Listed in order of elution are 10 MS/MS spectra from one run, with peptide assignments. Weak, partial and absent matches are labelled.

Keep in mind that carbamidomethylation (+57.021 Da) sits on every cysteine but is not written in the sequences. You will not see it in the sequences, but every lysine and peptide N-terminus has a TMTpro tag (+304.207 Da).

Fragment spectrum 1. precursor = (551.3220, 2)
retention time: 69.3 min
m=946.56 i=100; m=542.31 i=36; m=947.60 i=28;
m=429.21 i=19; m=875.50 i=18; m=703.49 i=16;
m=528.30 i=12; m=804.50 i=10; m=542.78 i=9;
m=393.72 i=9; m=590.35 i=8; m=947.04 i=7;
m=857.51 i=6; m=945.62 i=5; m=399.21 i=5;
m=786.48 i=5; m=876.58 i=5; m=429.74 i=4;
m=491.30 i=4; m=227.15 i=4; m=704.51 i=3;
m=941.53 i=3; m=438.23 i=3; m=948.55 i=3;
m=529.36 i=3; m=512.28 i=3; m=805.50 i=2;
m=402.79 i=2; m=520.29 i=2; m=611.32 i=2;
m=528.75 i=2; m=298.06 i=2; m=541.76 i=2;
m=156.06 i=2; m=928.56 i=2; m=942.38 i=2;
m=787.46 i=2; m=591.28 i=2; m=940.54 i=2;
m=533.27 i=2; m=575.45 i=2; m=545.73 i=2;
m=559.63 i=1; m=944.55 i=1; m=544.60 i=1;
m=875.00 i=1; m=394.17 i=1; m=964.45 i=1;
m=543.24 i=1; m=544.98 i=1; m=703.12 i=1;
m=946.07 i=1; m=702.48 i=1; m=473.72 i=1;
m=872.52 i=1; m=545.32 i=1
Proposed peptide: WVLTAAH (0.85); else WVITAAH (0.10)
Formula: C46[13C]7H81N11[15N]2O12
Annotated peaks (first sequence): 946.56 [b6] | 542.31 [parent-H2O^2] | 875.50 [b5] | 703.49 [b3] | 804.50 [b4] | 590.35 [b2] | 857.51 [b5-H2O] | 399.21 [y4] | 786.48 [b4-H2O] | 876.58 [b5 iso1] | 491.30 [b1] | 227.15 [y2] | 704.51 [b3 iso1] | 512.28 [y5] | 805.50 [b4 iso1] | 611.32 [y6] | 787.46 [b4-H2O iso1] | 591.28 [b2 iso1]

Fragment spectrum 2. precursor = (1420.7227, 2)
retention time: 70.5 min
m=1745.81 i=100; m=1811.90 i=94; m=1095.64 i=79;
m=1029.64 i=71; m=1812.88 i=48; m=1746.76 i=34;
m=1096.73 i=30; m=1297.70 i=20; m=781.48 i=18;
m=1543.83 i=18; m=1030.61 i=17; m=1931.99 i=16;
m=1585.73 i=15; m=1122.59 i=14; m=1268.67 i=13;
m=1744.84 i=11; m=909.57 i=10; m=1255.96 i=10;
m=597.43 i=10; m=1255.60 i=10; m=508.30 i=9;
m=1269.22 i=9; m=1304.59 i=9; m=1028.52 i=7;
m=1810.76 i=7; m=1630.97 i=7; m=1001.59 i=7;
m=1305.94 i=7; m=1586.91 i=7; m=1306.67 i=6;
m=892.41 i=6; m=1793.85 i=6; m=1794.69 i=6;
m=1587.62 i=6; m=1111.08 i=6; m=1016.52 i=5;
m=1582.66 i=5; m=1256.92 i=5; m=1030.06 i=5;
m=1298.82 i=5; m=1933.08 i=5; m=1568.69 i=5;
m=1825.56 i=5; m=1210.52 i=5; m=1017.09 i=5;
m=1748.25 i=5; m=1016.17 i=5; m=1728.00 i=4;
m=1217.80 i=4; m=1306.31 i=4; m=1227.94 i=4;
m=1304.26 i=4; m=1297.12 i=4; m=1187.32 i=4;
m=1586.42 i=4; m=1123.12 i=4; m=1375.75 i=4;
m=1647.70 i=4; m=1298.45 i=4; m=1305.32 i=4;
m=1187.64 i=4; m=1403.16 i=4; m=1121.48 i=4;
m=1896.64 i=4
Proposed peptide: YEKPQ[Deamidated]CQSDWQCLGK (0.90); else YEKPQCQ[Deamidated]SDWQCLGK (0.05)
Formula: C106[13C]21H197N25[15N]6O37S2
Annotated peaks (first sequence): 1745.81 [b9] | 1811.90 [y12] | 1095.64 [y6] | 1029.64 [b3] | 1812.88 [y12 iso1] | 1746.76 [b9 iso1] | 1096.73 [y6 iso1] | 1297.70 [y8] | 781.48 [y4] | 1543.83 [b7] | 1931.99 [b10] | 1585.73 [y10] | 1122.59 [y13^2] | 909.57 [y5] | 597.43 [b2] | 1255.60 [b5] | 508.30 [y2] | 1630.97 [b8] | 1001.59 [a3] | 1793.85 [y12-H2O] | 1794.69 [y12-H2O iso1] | 1933.08 [b10 iso1] | 1568.69 [y10-NH3] | 1210.52 [y7] | 1728.00 [b9-H2O]

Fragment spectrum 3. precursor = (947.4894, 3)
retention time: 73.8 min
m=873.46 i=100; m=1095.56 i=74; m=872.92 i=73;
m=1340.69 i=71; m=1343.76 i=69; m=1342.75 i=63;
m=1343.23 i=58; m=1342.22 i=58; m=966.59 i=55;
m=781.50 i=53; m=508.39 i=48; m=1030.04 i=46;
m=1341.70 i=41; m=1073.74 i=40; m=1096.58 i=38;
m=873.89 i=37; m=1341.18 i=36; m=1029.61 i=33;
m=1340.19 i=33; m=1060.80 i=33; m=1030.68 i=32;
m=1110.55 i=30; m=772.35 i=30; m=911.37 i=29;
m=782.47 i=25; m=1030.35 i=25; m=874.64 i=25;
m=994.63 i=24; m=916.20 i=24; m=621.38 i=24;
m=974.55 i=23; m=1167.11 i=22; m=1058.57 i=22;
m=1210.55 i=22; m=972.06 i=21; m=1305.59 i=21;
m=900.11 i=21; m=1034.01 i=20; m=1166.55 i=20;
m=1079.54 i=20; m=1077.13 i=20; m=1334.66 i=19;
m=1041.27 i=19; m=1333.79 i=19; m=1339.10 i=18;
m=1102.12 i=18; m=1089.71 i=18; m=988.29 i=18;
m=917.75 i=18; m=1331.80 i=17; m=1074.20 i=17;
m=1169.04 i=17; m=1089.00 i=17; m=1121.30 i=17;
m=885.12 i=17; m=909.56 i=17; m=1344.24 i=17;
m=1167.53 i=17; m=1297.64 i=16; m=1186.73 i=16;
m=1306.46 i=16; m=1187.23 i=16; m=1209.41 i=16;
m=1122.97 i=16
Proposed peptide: YEKPQCQ[Deamidated]SDWQCLGK (0.50); else YEKPQ[Deamidated]CQSDWQCLGK (0.45)
Annotated peaks (first sequence): 873.46 [b9^2] | 1095.56 [y6] | 966.59 [b10^2] | 781.50 [y4] | 508.39 [y2] | 1096.58 [y6 iso1] | 1029.61 [b3] | 1110.55 [b12^2] | 772.35 [b7^2] | 782.47 [y4 iso1] | 621.38 [y3] | 1167.11 [b13^2] | 1210.55 [y7] | 909.56 [y5] | 1297.64 [y8] | 1186.73 [b14-H2O^2]

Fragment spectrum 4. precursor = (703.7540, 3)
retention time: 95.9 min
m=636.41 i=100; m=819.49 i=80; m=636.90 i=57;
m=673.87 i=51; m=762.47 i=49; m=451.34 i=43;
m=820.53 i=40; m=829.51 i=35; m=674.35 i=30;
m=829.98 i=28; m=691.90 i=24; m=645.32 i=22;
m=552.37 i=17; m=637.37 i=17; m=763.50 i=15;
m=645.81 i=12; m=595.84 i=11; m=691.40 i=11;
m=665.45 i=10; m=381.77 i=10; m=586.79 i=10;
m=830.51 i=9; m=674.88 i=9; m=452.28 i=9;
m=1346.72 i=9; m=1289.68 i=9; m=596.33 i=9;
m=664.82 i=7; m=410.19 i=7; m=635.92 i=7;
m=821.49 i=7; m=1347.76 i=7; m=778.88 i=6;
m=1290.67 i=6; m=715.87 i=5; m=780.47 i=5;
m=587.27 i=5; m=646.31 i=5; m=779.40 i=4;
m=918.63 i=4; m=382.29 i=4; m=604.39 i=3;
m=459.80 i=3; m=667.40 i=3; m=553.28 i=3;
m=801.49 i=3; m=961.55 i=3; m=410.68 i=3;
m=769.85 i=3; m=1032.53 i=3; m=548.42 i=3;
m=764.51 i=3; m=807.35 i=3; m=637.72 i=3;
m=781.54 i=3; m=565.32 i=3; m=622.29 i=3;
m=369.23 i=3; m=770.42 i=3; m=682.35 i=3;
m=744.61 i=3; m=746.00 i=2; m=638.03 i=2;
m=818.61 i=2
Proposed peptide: ISEVLDAGTVGPLTK with an M+1 precursor (0.99)
Formula: C82[13C]14H164N18[15N]4O29
Annotated peaks: 636.41 [b10-H2O^2] | 819.49 [y5] | 673.87 [b11^2] | 762.47 [y4] | 451.34 [y1] | 820.53 [y5 iso1] | 829.51 [b14^2] | 645.32 [b10^2] | 552.37 [y2] | 763.50 [y4 iso1] | 595.84 [b9^2] | 665.45 [y3] | 381.77 [y4^2] | 586.79 [b9-H2O^2] | 452.28 [y1 iso1] | 1346.72 [b11] | 1289.68 [b10] | 664.82 [b11-H2O^2] | 1347.76 [b11 iso1] | 778.88 [b13^2] | 1290.67 [b10 iso1] | 918.63 [y6] | 459.80 [y6^2] | 553.28 [y2 iso1] | 801.49 [y5-H2O] | 961.55 [b6] | 1032.53 [b7]

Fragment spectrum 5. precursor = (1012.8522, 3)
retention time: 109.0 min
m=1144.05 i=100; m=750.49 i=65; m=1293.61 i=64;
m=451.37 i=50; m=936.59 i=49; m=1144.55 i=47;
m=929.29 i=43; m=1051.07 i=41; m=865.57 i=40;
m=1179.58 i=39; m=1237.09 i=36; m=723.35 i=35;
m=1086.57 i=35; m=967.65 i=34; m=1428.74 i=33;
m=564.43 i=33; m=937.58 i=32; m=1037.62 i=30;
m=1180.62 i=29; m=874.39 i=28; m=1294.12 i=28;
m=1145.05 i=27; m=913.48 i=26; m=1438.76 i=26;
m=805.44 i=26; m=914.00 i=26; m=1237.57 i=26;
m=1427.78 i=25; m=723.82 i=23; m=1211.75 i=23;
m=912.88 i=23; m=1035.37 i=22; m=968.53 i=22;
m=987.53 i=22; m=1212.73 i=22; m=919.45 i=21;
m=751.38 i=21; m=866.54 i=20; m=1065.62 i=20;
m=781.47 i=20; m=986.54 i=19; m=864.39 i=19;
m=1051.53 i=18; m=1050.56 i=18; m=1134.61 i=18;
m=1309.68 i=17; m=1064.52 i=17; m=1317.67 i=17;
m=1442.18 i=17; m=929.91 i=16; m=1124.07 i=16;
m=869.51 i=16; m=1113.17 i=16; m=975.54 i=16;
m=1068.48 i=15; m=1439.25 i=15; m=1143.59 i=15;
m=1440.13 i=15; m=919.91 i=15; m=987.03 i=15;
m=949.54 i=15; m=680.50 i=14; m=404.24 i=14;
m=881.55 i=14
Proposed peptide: VYITWPDEHYSEFQ[Deamidated]ADWLK (0.85); else VYITWPDEHYSEFQADWLK with an M+1 precursor (0.05)
Formula: C132[13C]14H204N26[15N]4O40
Annotated peaks (first sequence): 1144.05 [b16^2] | 750.49 [y3] | 1293.61 [b18^2] | 451.37 [y1] | 936.59 [y5] | 929.29 [y12^2] | 1051.07 [b14^2] | 865.57 [y4] | 1237.09 [b17^2] | 723.35 [b9^2] | 1086.57 [b15^2] | 967.65 [b5] | 1428.74 [y9] | 564.43 [y2] | 937.58 [y5 iso1] | 1427.78 [b9-H2O] | 912.88 [b12^2] | 968.53 [b5 iso1] | 1212.73 [y7] | 751.38 [y3 iso1] | 866.54 [y4 iso1] | 1065.62 [y6] | 781.47 [b4] | 986.54 [b13^2] | 1064.52 [b6] | 949.54 [b5-H2O] | 680.50 [b3] | 404.24 [b1]

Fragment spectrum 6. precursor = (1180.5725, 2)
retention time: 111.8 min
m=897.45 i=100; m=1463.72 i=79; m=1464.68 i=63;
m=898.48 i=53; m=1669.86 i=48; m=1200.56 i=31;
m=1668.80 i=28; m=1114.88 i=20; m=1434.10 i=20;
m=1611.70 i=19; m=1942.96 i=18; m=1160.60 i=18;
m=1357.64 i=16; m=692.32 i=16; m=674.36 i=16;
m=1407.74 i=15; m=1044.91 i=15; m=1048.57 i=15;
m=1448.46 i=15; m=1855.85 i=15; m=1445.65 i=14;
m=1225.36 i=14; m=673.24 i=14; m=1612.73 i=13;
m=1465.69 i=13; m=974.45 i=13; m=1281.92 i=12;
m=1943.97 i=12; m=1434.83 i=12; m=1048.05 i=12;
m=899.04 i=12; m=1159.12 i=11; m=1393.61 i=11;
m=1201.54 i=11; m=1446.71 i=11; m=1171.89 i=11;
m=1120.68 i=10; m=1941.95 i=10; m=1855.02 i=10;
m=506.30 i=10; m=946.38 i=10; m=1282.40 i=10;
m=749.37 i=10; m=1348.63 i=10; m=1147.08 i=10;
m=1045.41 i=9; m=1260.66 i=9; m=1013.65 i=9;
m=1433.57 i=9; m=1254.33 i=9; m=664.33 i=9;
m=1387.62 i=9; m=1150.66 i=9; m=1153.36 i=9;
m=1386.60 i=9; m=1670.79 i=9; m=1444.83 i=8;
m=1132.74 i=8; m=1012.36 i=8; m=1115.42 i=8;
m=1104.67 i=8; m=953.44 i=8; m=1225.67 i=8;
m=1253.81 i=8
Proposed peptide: NSWGPQWGMN[Deamidated]GYFLIER (0.99)
Formula: C103[13C]7H155N25[15N]2O29S
Annotated peaks: 897.45 [y7] | 1463.72 [b10] | 1464.68 [b10 iso1] | 898.48 [y7 iso1] | 1200.56 [y10] | 1668.80 [y14] | 1611.70 [y13] | 1160.60 [b7] | 692.32 [b3] | 674.36 [b3-H2O] | 1445.65 [b10-H2O] | 1612.73 [y13 iso1] | 974.45 [b6] | 1201.54 [y10 iso1] | 1446.71 [b10-H2O iso1] | 1941.95 [y16] | 506.30 [b2] | 749.37 [b4] | 1348.63 [b9] | 664.33 [a3] | 1387.62 [y11 iso1] | 1386.60 [y11] | 1012.36 [y8]

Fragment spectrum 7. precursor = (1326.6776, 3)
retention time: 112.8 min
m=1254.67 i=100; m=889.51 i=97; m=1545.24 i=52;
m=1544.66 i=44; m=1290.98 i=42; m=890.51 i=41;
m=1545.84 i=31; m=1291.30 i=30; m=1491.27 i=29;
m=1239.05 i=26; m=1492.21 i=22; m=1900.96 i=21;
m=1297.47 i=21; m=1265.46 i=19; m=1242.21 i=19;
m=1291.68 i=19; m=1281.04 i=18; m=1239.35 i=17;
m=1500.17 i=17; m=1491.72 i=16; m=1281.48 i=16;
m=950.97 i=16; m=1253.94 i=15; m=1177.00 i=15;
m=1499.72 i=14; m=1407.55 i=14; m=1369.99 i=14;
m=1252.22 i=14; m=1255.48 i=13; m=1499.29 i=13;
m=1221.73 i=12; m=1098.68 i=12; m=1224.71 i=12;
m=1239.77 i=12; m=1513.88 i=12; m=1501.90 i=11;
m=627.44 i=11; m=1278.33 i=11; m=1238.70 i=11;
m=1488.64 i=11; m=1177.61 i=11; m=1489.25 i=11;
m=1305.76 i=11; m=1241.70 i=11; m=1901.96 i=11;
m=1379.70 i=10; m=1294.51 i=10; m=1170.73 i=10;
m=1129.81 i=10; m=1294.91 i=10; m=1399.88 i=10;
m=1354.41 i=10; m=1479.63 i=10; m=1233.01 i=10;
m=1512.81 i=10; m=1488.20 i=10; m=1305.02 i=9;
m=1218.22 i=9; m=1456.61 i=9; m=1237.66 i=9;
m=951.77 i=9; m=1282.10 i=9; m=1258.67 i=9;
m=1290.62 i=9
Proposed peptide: NSPDTNKYEGWPELLEM[Oxidation]EGCLPPKPF with an M+1 precursor (0.60); else anything else (0.40)
Annotated peaks: 889.51 [y5] | 1545.24 [b21^2] | 890.51 [y5 iso1] | 1900.96 [b11] | 950.97 [b11^2] | 1177.00 [b15^2] | 1488.64 [b20^2] | 1241.70 [b16^2] | 1901.96 [b11 iso1] | 1379.70 [b18^2]

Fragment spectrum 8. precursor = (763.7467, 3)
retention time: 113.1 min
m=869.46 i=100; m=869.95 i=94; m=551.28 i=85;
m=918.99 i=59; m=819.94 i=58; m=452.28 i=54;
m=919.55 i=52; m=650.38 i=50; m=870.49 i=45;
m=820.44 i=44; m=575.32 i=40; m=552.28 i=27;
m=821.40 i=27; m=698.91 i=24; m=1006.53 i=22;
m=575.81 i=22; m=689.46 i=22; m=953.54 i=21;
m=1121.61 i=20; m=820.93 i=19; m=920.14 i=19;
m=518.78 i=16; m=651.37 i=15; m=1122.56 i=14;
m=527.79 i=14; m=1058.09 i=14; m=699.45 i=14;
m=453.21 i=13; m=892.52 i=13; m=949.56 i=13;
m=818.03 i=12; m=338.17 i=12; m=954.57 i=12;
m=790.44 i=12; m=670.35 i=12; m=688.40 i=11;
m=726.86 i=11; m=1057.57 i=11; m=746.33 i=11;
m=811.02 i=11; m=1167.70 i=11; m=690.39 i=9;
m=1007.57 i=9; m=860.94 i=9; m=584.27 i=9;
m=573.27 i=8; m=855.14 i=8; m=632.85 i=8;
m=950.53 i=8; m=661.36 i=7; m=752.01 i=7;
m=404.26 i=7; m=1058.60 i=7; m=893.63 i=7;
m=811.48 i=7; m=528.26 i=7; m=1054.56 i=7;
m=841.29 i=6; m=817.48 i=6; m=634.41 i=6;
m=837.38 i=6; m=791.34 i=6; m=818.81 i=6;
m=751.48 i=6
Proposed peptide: VWVTYTLDGGELVVNYR with an M+1 precursor (0.99)
Formula: C100[13C]7H163N23[15N]2O30; Taxon: Macaca mulatta
Annotated peaks: 869.46 [b13^2] | 551.28 [y4] | 918.99 [b14^2] | 819.94 [b12^2] | 452.28 [y3] | 650.38 [y5] | 552.28 [y4 iso1] | 698.91 [b10^2] | 1006.53 [y9] | 689.46 [b3] | 953.54 [b5] | 1121.61 [y10] | 651.37 [y5 iso1] | 1122.56 [y10 iso1] | 453.21 [y3 iso1] | 892.52 [y7] | 949.56 [y8] | 338.17 [y2] | 954.57 [b5 iso1] | 790.44 [b4] | 670.35 [b9^2] | 1057.57 [b16^2] | 811.02 [b12-H2O^2] | 1167.70 [b7] | 690.39 [b3 iso1] | 1007.57 [y9 iso1] | 632.85 [b8-H2O^2] | 950.53 [y8 iso1] | 404.26 [b1] | 893.63 [y7 iso1] | 1054.56 [b6] | 791.34 [b4 iso1]

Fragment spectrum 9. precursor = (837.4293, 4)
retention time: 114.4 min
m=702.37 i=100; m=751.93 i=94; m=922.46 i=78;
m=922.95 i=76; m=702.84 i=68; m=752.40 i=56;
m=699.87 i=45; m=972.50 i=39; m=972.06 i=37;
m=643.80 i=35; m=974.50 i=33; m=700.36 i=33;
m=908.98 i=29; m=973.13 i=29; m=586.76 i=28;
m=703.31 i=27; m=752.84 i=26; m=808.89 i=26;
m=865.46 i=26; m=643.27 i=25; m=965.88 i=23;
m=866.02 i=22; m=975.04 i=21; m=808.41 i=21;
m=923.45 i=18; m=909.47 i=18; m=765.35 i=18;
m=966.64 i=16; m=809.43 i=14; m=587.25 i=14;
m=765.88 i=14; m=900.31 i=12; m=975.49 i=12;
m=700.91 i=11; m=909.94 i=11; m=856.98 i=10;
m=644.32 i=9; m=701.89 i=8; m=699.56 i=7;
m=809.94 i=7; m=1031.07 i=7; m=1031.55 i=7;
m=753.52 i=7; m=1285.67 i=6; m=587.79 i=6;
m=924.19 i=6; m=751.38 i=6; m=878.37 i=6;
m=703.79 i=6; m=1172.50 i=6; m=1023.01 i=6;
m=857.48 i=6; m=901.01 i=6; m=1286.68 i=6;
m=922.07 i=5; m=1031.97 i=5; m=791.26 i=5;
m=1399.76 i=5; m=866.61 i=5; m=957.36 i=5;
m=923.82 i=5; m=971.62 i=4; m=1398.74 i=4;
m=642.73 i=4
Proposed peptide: TSDSQYDALIMSNLVPMYEEFRK with an M+1 precursor (0.90)
Formula: C136[13C]14H235N31[15N]4O46S2
Annotated peaks: 702.37 [y8^2] | 751.93 [y9^2] | 922.46 [b14^2] | 972.06 [b15^2] | 974.50 [y13^2] | 908.98 [y12^2] | 808.89 [b12^2] | 865.46 [y11^2 or y4-H2O] | 808.41 [y10^2] | 765.35 [b11^2] | 1031.07 [y14^2] | 1285.67 [b9] | 1172.50 [b8] | 1286.68 [b9 iso1] | 1398.74 [b10]

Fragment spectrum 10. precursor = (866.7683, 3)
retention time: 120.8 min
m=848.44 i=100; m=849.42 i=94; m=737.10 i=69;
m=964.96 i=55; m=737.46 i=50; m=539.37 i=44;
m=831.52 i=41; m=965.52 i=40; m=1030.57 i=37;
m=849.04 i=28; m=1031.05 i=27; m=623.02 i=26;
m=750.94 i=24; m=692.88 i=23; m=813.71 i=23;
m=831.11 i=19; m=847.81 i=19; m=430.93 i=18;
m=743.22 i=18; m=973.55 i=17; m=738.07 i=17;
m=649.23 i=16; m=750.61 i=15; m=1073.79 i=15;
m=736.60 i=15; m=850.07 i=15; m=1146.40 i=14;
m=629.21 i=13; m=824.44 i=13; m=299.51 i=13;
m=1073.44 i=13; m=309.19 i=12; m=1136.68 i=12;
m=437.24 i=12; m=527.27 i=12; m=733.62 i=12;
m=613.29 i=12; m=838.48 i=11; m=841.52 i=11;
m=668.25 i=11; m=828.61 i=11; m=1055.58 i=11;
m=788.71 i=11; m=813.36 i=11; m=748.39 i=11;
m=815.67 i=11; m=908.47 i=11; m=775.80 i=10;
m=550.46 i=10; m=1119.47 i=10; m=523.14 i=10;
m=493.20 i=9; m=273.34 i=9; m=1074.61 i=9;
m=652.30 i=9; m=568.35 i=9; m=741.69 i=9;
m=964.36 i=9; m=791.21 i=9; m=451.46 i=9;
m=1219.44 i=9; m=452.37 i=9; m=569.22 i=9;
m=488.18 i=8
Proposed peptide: VFDFELSNQDMTTLLSYNR with an M+1 precursor (0.90)
Formula: C109[13C]7H178N26[15N]2O37S
Annotated peaks: 848.44 [y7-H2O] | 539.37 [y4] | 692.88 [b9^2] | 973.55 [b14^2] | 750.61 [b10^2] | 1073.79 [b16^2] | 828.61 [y14^2] | 1055.58 [b6] | 813.36 [b4] | 748.39 [y6-NH3] | 652.30 [y5]

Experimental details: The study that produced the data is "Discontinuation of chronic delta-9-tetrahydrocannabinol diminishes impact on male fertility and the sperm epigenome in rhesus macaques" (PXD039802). The sample analysed here came from Macaca mulatta. Adult male rhesus macaques consumed daily THC edibles with stepwise dose increases, then stopped THC; each animal served as its own control. Seminal fluid was sampled before THC, at moderate and heavy THC doses, and after discontinuation, and compared by TMT quantitative proteomics. Sample details: run type: fraction series; material: seminal fluid; mixed conditions: pre-THC, moderate THC, heavy THC and post-discontinuation samples plus pooled reference. Cleavage enzyme: trypsin. Recorded on Orbitrap Fusion. The fragment scans are low resolution (about ±0.5 m/z).